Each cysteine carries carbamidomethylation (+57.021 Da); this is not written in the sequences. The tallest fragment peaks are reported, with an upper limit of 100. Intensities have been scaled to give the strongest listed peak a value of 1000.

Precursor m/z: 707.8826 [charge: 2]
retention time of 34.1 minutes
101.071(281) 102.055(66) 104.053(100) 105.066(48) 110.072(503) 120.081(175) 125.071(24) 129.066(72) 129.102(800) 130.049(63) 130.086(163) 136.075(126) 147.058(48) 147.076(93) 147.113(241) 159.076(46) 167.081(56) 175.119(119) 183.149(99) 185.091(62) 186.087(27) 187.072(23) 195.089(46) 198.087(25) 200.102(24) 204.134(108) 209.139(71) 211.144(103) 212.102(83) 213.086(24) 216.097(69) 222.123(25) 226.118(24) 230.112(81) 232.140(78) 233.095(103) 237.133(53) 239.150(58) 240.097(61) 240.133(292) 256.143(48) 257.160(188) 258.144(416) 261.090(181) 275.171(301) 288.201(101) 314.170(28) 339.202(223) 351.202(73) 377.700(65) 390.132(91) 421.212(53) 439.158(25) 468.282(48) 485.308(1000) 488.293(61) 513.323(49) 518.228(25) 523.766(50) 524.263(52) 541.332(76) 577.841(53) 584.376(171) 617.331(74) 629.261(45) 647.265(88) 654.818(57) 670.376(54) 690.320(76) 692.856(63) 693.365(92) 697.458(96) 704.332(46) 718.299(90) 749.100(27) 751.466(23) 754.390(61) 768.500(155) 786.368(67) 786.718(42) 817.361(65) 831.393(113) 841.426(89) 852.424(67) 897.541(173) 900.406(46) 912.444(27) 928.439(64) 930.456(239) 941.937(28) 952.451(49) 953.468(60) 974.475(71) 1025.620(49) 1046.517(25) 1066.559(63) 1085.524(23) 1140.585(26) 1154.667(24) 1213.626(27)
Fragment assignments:
imm(Q)	101.071
imm(E)	102.055
imm(M)	104.053
y1-H2O	129.102
y1-NH3	130.086
y1	147.113
a2	233.095
y2-H2O	257.160
y2-NH3	258.144
b2	261.090
y2	275.171
int EAL	314.170
int PIQ	339.202
b3	390.132
y4-NH3	468.282
y4	485.308
y9++	513.323
b4	518.228
y10++	577.841
y5	584.376
b5-H2O	629.261
b5	647.265
y6	697.458
b6	718.299
y7-NH3	751.466
y7	768.500
b7	831.393
y8	897.541
b8-H2O	912.444
b8	930.456
y9	1025.620
b10	1140.585
y10	1154.667
Potential peptides:
1) MEEKEALVPIQK [near certain, 99%]
Modifications: none; Chemical formula: C62H107N15O20S; Intensity explained: 54%; Cleavages seen: 9 of 11; Protein's organism: Homo sapiens; Measured neutral mass: 1413.751 Da; Residues the ladder does not order: M1-E2, P9-I10

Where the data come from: Organism of origin: Homo sapiens. Experimental condition: material: ejaculated spermatozoa. The digest was prepared with trypsin. Fragmented using HCD.